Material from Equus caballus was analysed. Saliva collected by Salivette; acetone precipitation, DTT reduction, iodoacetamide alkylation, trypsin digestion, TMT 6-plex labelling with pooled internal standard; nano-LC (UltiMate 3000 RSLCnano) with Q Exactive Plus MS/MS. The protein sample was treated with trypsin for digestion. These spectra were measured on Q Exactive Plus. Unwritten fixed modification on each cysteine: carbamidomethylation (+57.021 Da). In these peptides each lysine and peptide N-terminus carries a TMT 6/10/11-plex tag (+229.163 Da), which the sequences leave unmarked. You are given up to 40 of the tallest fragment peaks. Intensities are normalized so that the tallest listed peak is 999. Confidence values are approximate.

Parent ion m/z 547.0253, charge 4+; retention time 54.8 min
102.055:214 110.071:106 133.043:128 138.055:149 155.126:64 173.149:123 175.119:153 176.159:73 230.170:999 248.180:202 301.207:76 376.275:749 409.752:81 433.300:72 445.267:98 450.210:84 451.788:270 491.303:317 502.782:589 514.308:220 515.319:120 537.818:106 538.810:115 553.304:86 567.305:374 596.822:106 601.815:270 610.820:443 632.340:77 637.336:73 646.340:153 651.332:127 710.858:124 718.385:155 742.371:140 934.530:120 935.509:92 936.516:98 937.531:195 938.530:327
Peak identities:
* 230.170 = cleaved tag
* 376.275 = y1
* 502.782 = b5²⁺
* 610.820 = b7²⁺
* 567.305 = b6²⁺
* 491.303 = y2
* 601.815 = b7-H2O²⁺
* 102.055 = E immonium
* 646.340 = b8²⁺
* 133.043 = C(cam) immonium
* 651.332 = y3
* 710.858 = b9²⁺
* 445.267 = b4²⁺
* 409.752 = b3²⁺
* 637.336 = b8-H2O²⁺
Top hit: KCAADESAENCDK
ID confidence: high, 99%
Alternatives: -
Theoretical neutral mass: 2184.0760 Da; Share of listed intensity explained: 59%; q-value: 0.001; Species: Equus caballus; Residues the ladder does not order: K1-A3